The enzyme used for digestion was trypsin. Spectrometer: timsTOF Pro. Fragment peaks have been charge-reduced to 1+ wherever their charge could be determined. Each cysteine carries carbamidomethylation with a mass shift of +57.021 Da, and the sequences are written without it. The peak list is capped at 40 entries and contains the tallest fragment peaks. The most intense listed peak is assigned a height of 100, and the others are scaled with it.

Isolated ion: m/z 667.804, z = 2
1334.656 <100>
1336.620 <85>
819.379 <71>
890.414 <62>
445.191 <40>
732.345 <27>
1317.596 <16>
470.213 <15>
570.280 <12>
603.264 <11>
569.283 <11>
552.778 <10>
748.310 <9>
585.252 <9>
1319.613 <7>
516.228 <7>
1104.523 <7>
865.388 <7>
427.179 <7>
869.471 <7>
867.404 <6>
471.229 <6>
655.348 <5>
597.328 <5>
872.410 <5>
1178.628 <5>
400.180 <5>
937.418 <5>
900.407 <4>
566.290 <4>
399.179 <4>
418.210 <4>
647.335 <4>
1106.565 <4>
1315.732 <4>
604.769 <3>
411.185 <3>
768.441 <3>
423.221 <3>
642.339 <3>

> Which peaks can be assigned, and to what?
399.179 [y3 +WGH]; 470.213 [y4 +A]; 569.283 [y5 +V]; 732.345 [y6 +Y]; 819.379 [y7 +S]; 890.414 [y8 +A]; 552.778 [y9^2 +K(hib)]; 445.191 [b3 +DDK(hib)]; 516.228 [b4 +A]; 603.264 [b5 +S]; 865.388 [b7 +YV]; 872.410 [y8-H2O]; 427.179 [b3-H2O]; 585.252 [b5-H2O]; 748.310 [b6-H2O]

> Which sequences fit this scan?
DDK(hib)ASYVAWGH
Reliability: fairly high